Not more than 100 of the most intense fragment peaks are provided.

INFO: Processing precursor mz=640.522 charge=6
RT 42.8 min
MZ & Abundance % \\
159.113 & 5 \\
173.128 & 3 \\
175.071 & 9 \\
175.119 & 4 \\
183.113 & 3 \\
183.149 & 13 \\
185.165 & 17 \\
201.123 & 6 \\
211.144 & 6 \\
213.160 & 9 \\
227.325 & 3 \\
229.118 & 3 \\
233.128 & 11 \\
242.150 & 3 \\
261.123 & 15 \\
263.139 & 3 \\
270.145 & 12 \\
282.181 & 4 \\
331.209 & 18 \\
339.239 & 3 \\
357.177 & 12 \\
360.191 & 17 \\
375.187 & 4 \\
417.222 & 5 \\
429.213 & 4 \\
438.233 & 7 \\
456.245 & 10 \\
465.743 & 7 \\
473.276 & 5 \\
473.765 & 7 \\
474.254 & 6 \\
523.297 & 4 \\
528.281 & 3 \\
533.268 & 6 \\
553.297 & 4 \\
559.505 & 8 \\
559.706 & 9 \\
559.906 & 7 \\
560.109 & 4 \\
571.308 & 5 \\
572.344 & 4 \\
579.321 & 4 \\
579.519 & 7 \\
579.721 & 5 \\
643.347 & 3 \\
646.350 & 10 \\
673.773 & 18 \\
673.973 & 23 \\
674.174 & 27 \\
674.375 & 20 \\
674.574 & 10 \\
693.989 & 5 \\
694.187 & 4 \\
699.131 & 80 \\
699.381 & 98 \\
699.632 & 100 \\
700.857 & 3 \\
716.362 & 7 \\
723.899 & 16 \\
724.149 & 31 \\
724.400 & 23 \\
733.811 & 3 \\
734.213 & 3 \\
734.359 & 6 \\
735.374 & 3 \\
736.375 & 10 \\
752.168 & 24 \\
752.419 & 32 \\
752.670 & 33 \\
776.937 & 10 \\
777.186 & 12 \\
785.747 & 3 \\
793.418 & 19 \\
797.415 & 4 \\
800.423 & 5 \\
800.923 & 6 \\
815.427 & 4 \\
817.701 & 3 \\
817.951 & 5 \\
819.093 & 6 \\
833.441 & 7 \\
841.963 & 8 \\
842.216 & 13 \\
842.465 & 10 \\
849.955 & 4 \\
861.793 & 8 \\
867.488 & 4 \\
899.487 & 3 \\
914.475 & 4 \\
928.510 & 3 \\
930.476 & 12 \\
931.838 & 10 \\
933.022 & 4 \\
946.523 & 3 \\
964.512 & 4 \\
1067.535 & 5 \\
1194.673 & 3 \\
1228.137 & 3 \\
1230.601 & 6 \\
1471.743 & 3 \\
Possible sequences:
1) SSLSVPYVIVPLKTGLQEVEVKAAVYHHFISDGVR - 99%
Share of listed intensity explained: 25%
Marked peaks:
ion	m/z
b2	175.071
y1	175.119
int AAV	242.150
b3-18	270.145
y3	331.209
int PLK	339.239
b4-18	357.177
int VPY	360.191
b4	375.187
y4-17	429.213
b5-18	456.245
y8^2	465.743
int PYVI	473.276
b5	474.254
y5	533.268
b6-18	553.297
b6	571.308
int PYVIV	572.344
y6	646.350
y12^2	700.857
b7-18	716.362
y13^2	736.375
y7	793.418
y14^2	800.423
y14^2 13C	800.923
b8-18	815.427
y22^3	819.093
b8	833.441
y15^2	849.955
y23^3	861.793
y24^3	899.487
y16^2	914.475
b9-18	928.510
y8	930.476
y25^3	931.838
b9	946.523
y9	1067.535
y22^2	1228.137
y10	1230.601
y13	1471.743

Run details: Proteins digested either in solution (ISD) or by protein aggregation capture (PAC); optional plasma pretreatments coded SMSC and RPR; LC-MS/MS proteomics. Recorded for this sample: material: plasma. Protease used: trypsin. Tandem mass spectra were obtained by HCD.